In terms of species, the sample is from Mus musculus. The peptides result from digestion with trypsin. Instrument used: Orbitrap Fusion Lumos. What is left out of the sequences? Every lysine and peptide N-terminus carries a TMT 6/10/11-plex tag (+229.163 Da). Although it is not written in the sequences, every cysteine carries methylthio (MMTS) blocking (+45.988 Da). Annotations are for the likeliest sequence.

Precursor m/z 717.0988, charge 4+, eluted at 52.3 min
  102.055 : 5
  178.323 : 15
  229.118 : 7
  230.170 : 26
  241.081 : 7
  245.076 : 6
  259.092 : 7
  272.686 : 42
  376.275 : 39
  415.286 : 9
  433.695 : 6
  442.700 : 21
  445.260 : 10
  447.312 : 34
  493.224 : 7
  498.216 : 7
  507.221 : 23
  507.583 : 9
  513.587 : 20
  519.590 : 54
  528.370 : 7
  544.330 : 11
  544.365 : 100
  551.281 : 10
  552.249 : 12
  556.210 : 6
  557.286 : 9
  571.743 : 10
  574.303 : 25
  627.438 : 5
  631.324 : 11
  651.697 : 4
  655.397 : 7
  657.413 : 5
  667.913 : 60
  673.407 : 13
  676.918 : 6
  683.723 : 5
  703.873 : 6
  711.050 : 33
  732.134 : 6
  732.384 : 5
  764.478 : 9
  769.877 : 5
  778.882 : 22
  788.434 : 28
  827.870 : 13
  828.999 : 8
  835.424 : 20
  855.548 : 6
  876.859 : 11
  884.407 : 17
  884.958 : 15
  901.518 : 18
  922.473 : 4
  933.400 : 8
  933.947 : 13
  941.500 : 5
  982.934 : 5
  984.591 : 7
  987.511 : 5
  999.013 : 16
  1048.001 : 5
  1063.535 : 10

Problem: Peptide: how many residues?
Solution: Its length is 20 residues.

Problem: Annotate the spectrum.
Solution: 376.275 is y1, 447.312 is y2, 544.365 is y3, 272.686 is y3^2, 673.407 is y4, 788.434 is y5, 901.518 is y6, 764.478 is y10^2, 828.999 is y11^2, 445.260 is b3, 574.303 is b4, 631.324 is b5, 876.859 is b12^2, 933.400 is b13^2, 982.934 is b14^2, 655.397 is y4-H2O, 827.870 is b12-H3PO4^2, 884.407 is b13-H3PO4^2, 933.947 is b14-H3PO4^2, 1048.001 is b16-H3PO4^2, 229.118 is int. ID, 241.081 is int. EE-H2O, 245.076 is int. DE, 259.092 is int. EE, 415.286 is int. GK, 528.370 is int. GKL, 544.330 is int. EGK, 627.438 is int. GKLV, 657.413 is int. EGKL, 102.055 is immonium E, 230.170 is cleaved tag

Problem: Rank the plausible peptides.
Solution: GSAEGS[+79.9663]S[+79.9663]DEEGKLVIDEPAK [confident, 99%]

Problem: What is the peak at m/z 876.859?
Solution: m/z 876.859 is identified as b12^2, representing the first 12 residues (GSAEGSSDEEGK), charge 2+.